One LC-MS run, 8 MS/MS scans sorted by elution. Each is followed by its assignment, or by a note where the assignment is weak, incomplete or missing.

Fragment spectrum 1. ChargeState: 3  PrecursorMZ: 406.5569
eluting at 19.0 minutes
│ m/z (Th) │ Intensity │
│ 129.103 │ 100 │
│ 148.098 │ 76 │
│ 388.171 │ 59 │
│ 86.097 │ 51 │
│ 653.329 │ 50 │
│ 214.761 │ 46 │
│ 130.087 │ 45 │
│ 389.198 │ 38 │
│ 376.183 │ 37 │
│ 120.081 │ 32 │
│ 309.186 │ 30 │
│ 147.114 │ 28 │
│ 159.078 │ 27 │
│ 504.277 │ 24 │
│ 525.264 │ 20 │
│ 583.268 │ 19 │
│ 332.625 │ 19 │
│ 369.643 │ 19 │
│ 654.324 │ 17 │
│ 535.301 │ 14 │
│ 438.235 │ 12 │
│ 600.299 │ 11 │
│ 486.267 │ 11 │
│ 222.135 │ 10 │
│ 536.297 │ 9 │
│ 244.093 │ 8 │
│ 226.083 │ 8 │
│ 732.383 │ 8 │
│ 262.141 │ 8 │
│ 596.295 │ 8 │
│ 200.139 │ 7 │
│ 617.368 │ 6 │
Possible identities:
1) KENIDLKNDK at M+1	99%
Calculated monoisotopic mass: 1215.6459 Da
Cleavages seen: 6 of 9
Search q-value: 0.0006
Source protein: Heat shock protein 70 (PF3D7_1134000, Q8II24)
Observed mass: 1216.649 Da (M+1 peak)
Residues the ladder does not order: K1-I4
Ion assignments:
| m/z | ion |
|---|---|
| 86.097 | imm. L/I |
| 129.103 | y1-H2O |
| 130.087 | y1-NH3 |
| 147.114 | y1 |
| 262.141 | y2 |
| 309.186 | y5²⁺ |
| 376.183 | y3 |
| 486.267 | y4-H2O |
| 504.277 | y4 |
| 583.268 | b5-NH3 |
| 600.299 | b5 |
| 617.368 | y5 |
| 732.383 | y6 |

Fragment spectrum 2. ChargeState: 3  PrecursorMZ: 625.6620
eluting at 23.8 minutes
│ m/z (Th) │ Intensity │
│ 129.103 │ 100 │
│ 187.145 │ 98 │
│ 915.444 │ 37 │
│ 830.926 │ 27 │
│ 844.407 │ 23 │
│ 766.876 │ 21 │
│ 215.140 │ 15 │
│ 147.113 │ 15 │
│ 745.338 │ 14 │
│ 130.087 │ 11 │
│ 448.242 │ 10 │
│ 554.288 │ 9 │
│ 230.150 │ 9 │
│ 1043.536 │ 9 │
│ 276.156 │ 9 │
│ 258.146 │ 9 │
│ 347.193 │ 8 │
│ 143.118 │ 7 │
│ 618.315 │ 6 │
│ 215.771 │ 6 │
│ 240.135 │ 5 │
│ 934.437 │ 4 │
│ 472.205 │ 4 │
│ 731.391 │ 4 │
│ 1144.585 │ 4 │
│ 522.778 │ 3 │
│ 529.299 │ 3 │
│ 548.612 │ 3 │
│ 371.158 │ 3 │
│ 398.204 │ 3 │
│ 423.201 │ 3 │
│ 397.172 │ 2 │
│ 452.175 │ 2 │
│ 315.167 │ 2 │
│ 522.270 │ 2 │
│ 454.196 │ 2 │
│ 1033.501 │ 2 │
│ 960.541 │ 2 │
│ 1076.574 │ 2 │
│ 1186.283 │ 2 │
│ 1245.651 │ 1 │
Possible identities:
1) TLKGETTTKAVD(-h2o)AETAEK	55%
2) TLKGETTTKAVDAE(-h2o)TAEK	30%
3) anything else	15%
Source protein: Immunoglobulin G-binding protein G (spg, P06654)
Observed mass: 1873.964 Da
Ion assignments (best match):
| m/z | ion |
|---|---|
| 129.103 | y1-H2O |
| 130.087 | y1-NH3 |
| 147.113 | y1 |
| 187.145 | a2 |
| 215.140 | b2 |
| 230.150 | int(TK) |
| 258.146 | y2-H2O |
| 276.156 | y2 |
| 315.167 | int(KGE) |
| 347.193 | y3 |
| 397.172 | int(VD(-h2o)AE) |
| 448.242 | y4 |
| 522.270 | y10²⁺ |
| 529.299 | b5 |
| 554.288 | y16³⁺ |
| 731.391 | b7 |
| 745.338 | y7 |
| 766.876 | y15²⁺ |
| 830.926 | y16²⁺ |
| 844.407 | y8 |
| 915.444 | y9 |
| 960.541 | b9 |
| 1043.536 | y10 |
| 1144.585 | y11 |

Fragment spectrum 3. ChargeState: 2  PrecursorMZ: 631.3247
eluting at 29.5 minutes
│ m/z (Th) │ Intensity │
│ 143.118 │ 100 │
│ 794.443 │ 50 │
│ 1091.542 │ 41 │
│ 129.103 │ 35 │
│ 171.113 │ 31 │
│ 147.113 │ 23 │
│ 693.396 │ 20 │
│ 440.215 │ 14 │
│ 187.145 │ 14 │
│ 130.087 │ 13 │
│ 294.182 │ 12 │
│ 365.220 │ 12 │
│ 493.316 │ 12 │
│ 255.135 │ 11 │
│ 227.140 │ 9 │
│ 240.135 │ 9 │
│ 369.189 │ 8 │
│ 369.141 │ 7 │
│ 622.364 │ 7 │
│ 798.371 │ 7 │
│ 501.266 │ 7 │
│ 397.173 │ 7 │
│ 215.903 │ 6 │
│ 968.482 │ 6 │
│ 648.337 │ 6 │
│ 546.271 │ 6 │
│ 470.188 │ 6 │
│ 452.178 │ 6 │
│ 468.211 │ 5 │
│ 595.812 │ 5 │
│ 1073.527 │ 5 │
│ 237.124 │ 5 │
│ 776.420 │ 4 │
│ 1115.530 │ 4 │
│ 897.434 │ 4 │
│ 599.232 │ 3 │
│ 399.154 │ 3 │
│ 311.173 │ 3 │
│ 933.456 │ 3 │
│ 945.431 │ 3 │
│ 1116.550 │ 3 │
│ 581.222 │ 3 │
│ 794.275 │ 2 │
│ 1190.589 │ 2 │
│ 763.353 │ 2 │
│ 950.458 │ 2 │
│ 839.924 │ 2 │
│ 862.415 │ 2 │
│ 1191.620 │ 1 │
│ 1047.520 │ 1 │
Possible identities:
1) AVD(-h2o)AETAEKAFK	55%
2) AVDAE(-h2o)TAEKAFK	30%
Source protein: Immunoglobulin G-binding protein G (spg, P06654)
Observed mass: 1260.635 Da
Ion assignments (best match):
| m/z | ion |
|---|---|
| 129.103 | y1-H2O |
| 130.087 | y1-NH3 |
| 143.118 | a2 |
| 147.113 | y1 |
| 171.113 | b2 |
| 240.135 | a3 |
| 294.182 | y2 |
| 365.220 | y3 |
| 397.173 | int(VD(-h2o)AE) |
| 399.154 | int(D(-h2o)AET) |
| 440.215 | b9-H2O²⁺ |
| 468.211 | b5 |
| 493.316 | y4 |
| 546.271 | y10²⁺ |
| 595.812 | y11²⁺ |
| 622.364 | y5 |
| 693.396 | y6 |
| 794.443 | y7 |
| 897.434 | b9 |
| 950.458 | b10-H2O |
| 1073.527 | y10-H2O |
| 1091.542 | y10 |

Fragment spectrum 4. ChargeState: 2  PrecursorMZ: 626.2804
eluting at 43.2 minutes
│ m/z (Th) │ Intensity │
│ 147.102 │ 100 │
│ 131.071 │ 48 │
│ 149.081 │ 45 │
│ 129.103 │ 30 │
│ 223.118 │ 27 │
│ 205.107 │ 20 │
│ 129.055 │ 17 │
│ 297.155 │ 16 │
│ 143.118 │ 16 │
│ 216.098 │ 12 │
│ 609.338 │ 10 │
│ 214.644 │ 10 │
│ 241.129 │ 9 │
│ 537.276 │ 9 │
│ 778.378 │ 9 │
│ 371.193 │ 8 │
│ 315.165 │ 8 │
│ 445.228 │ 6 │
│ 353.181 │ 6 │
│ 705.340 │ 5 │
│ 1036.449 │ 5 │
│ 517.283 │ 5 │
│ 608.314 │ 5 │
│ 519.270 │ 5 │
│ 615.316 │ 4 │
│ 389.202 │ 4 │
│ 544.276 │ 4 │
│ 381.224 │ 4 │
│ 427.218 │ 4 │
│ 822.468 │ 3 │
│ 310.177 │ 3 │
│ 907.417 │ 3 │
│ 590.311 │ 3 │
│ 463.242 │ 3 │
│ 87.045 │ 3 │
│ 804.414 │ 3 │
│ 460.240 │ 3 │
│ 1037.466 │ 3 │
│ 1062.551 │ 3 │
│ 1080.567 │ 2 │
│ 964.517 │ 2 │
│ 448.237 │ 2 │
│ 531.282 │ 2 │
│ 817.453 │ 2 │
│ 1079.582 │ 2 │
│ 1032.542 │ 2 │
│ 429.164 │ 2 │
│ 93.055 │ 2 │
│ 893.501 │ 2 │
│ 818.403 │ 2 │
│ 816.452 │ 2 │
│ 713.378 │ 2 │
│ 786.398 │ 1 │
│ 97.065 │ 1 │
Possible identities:
1) TNEEYASFYK	90%
Calculated monoisotopic mass: 1250.5455 Da
Cleavages seen: 6 of 9
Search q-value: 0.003
Source protein: Heat shock protein 90 (PF3D7_0708400, Q8IC05)
Observed mass: 1250.546 Da
Residues the ladder does not order: T1-N2, S7-F8, Y9-K10
Ion assignments:
| m/z | ion |
|---|---|
| 129.103 | y1-H2O |
| 216.098 | b2 |
| 310.177 | y2 |
| 544.276 | y4 |
| 615.316 | y5 |
| 778.378 | y6 |
| 907.417 | y7 |
| 1036.449 | y8 |

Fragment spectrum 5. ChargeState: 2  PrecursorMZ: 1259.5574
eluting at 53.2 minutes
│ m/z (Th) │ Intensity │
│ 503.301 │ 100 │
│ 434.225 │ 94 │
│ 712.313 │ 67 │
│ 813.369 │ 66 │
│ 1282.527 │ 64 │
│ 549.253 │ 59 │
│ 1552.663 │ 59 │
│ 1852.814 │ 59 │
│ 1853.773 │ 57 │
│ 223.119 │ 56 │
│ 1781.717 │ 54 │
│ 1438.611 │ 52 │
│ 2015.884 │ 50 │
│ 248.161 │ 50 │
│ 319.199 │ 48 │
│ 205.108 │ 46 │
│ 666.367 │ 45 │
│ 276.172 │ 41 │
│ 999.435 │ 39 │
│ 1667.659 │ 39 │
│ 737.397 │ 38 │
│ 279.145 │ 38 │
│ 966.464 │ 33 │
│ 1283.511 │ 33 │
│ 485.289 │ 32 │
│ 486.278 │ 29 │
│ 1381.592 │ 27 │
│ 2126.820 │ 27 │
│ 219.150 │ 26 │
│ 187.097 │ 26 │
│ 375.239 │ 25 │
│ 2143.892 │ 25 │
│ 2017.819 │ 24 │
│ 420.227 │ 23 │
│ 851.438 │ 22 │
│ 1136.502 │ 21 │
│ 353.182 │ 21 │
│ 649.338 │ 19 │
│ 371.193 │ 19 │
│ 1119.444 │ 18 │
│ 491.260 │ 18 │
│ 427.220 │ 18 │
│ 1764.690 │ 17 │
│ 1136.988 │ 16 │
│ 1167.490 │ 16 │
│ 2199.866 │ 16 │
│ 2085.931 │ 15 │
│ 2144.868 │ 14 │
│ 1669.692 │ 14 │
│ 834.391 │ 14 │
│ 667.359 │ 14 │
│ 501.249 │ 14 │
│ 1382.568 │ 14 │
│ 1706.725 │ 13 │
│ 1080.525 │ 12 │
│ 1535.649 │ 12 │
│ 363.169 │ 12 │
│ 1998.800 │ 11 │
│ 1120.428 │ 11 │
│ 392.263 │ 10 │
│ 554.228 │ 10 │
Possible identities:
1) VFKQYANDNGVDGE(-h2o)WTYDDATK	80%
2) VFKQYANDNGVD(-h2o)GEWTYDDATK	10%
Source protein: Immunoglobulin G-binding protein G (spg, P06654)
Observed mass: 2517.100 Da
Ion assignments (best match):
| m/z | ion |
|---|---|
| 219.150 | a2 |
| 248.161 | y2 |
| 276.172 | int(FK) |
| 319.199 | y3 |
| 363.169 | int(QYA) |
| 375.239 | b3 |
| 420.227 | int(KQY) |
| 434.225 | y4 |
| 485.289 | b4-H2O |
| 486.278 | b4-NH3 |
| 491.260 | int(KQYA) |
| 503.301 | b4 |
| 549.253 | y5 |
| 649.338 | b5-NH3 |
| 666.367 | b5 |
| 712.313 | y6 |
| 737.397 | b6 |
| 813.369 | y7 |
| 851.438 | b7 |
| 966.464 | b8 |
| 999.435 | y8 |
| 1080.525 | b9 |
| 1136.502 | y20²⁺ |
| 1167.490 | y10 |
| 1282.527 | y11 |
| 1381.592 | y12 |
| 1438.611 | y13 |
| 1535.649 | y14-NH3 |
| 1552.663 | y14 |
| 1667.659 | y15 |
| 1764.690 | y16-NH3 |
| 1781.717 | y16 |
| 1998.800 | y18-NH3 |
| 2126.820 | y19-NH3 |
| 2143.892 | y19 |

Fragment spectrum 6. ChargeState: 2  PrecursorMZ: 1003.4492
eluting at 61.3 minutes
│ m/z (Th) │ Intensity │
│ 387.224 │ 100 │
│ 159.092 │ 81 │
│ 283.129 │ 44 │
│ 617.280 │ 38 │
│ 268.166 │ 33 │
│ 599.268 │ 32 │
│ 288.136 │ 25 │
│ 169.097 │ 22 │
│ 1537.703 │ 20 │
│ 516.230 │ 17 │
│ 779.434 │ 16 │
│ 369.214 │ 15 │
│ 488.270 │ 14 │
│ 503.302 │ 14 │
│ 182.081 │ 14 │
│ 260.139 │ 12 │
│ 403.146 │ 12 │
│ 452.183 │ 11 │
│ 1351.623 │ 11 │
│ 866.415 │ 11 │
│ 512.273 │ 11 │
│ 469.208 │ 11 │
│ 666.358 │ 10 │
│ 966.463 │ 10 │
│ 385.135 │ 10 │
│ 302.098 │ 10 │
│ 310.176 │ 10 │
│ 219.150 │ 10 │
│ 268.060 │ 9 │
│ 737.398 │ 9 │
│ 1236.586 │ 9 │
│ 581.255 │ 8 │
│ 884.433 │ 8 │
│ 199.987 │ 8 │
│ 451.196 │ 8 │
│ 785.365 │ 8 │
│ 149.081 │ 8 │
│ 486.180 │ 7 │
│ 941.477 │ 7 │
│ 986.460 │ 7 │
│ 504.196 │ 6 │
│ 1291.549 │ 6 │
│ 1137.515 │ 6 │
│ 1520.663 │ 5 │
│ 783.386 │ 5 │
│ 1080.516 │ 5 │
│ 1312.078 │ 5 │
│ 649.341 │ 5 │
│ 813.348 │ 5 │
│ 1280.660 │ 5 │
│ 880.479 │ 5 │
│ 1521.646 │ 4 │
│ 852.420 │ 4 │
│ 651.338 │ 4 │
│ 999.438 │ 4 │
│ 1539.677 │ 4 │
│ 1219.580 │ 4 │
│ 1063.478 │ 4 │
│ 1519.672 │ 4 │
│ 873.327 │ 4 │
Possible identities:
1) VFKQYANDNGVDGEWTY	99%
Calculated monoisotopic mass: 2004.8854 Da
Cleavages seen: 11 of 16
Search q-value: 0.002
Source protein: Immunoglobulin G-binding protein G (spg, P06654)
Observed mass: 2004.884 Da
Residues the ladder does not order: V1-Q4, N7-D8, G13-E14
Ion assignments:
| m/z | ion |
|---|---|
| 159.092 | imm. W |
| 182.081 | y1 |
| 219.150 | a2 |
| 283.129 | y2 |
| 302.098 | int(DGE) |
| 451.196 | y3-H2O |
| 469.208 | y3 |
| 503.302 | b4 |
| 649.341 | b5-NH3 |
| 666.358 | b5 |
| 737.398 | b6 |
| 966.463 | b8 |
| 1063.478 | b9-NH3 |
| 1080.516 | b9 |
| 1137.515 | b10 |
| 1219.580 | b11-NH3 |
| 1236.586 | b11 |
| 1351.623 | b12 |
| 1519.672 | b14-H2O |
| 1520.663 | b14-NH3 |
| 1537.703 | b14 |

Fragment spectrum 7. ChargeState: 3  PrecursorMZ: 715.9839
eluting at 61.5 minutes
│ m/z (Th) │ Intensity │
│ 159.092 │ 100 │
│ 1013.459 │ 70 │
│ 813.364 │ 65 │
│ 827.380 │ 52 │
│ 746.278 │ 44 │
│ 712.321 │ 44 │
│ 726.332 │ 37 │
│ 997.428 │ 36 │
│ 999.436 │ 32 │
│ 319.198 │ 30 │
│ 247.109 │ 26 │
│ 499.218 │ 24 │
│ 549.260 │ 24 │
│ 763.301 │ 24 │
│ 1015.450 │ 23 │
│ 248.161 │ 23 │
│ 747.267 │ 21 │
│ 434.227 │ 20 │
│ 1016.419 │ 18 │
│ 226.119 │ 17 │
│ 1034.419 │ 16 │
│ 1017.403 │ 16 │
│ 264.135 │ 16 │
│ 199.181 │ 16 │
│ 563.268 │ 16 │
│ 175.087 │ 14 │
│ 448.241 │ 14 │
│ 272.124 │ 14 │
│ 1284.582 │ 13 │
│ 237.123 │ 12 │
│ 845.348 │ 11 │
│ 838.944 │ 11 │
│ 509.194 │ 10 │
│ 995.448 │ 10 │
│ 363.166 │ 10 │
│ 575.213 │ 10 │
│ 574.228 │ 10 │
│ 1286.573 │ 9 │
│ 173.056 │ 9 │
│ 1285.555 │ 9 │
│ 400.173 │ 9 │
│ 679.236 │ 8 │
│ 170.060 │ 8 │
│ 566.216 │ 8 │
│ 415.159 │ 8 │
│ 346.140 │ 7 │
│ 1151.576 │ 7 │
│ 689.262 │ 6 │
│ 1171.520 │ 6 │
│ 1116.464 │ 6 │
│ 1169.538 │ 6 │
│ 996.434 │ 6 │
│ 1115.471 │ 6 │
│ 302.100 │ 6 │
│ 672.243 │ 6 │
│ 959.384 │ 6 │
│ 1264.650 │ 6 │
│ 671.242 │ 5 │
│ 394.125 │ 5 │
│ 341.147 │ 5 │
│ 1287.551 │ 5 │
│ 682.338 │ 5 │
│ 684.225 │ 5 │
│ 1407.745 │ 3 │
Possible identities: no reliable match
Observed mass: 2144.930 Da

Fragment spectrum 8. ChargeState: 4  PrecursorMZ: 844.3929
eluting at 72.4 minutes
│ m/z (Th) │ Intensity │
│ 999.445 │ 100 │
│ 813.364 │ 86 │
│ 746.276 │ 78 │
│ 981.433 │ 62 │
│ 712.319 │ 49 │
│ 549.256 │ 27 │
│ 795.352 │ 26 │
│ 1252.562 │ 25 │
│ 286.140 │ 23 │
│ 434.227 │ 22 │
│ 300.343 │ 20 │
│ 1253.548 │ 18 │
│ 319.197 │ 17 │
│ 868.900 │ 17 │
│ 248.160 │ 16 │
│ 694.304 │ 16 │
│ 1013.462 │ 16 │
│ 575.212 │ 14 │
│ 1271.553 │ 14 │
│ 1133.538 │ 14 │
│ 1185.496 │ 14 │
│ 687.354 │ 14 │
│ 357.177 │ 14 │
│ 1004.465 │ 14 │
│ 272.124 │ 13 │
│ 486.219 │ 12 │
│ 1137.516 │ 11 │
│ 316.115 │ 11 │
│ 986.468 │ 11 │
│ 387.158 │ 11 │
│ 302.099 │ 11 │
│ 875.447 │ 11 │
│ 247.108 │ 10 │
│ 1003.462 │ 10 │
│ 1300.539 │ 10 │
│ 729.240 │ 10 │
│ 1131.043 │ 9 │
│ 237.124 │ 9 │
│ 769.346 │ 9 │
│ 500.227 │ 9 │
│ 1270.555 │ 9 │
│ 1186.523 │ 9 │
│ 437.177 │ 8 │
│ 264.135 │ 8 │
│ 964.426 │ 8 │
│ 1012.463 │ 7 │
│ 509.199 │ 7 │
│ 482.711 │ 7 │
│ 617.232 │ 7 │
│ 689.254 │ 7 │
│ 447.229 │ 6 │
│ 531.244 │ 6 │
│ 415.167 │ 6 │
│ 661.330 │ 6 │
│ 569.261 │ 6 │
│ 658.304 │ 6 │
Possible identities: unassigned
Observed mass: 3373.542 Da

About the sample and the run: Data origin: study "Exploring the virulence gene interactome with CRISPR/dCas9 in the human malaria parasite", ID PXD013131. Derived from Plasmodium falciparum 3D7. Peptides were generated by digestion with trypsin. MS2 spectra: HCD, acquired on Q Exactive HF-X.